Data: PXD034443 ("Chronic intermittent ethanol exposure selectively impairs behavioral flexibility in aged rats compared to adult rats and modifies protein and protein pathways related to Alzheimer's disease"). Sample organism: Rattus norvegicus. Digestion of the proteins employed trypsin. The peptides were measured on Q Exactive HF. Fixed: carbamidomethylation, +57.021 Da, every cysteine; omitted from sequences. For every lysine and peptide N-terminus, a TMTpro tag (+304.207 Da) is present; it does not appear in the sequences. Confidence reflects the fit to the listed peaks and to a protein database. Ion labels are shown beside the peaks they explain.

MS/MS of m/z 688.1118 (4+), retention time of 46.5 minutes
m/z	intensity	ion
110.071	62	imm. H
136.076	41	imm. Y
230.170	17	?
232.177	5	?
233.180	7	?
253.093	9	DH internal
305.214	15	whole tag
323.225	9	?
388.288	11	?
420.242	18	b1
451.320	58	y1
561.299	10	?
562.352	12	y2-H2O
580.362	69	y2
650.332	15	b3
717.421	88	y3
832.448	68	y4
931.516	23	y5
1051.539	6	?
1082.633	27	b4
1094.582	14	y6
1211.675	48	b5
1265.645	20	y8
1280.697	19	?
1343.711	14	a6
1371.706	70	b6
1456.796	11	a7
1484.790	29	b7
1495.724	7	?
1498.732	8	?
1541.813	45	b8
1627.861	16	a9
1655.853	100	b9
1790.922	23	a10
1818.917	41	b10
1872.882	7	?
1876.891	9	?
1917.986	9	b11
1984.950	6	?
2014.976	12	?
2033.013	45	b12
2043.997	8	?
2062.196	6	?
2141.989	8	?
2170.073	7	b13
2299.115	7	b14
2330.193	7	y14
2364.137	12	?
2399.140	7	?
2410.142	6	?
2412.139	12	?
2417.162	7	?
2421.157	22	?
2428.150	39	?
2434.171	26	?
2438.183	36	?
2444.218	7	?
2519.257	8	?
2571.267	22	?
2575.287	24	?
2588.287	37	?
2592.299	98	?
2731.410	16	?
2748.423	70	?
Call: DTEKECIGNYVDHEK
Estimated confidence: very strong, 99%
Also possible: none found
Modifications: only the fixed ones
Formula: C100[13C]21H192N24[15N]6O39S
Error: -1.1 ppm
Matched intensity: 63%
Taxon: Rattus norvegicus